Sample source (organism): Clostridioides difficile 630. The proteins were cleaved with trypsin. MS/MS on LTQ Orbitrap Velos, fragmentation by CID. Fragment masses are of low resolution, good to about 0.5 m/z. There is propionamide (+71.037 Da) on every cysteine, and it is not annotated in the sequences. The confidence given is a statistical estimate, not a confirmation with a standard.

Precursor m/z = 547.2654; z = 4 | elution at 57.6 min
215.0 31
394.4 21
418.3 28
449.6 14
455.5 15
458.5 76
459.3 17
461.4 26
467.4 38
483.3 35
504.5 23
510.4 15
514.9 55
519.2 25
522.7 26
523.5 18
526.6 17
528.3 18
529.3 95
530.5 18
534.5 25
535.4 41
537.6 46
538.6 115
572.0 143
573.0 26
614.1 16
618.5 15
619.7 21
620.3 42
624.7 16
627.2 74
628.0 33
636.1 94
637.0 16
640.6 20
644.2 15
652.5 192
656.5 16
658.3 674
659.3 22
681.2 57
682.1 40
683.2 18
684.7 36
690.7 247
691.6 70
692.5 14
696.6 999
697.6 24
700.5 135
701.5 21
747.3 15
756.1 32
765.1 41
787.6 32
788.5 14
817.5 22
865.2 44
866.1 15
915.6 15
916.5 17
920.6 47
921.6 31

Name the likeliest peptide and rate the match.
  VDDKSLEEQNLNDHMTGIK 99%

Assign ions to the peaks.
215.0 = b2, 418.3 = y4, 514.9 = y9(2+), 572.0 = y10(2+), 636.1 = y11(2+), 652.5 = y17-NH3(3+) or y17-H2O(3+), 658.3 = b6 or y17(3+), 696.6 = y18(3+), 700.5 = y12(2+), 765.1 = y13(2+), 787.6 = b7, 788.5 = b7+i

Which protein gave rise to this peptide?
Isoleucine--tRNA ligase (ileS, Q182V2), residues 1013 to 1031.

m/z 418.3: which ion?
The ion at m/z 418.3 is y4, corresponding to the last 4 residues (TGIK), charge 1+.

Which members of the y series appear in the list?
y4, y9, y10, y11, y12, y13 and y18.

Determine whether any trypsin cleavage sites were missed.
The sequence shows 1: after K4.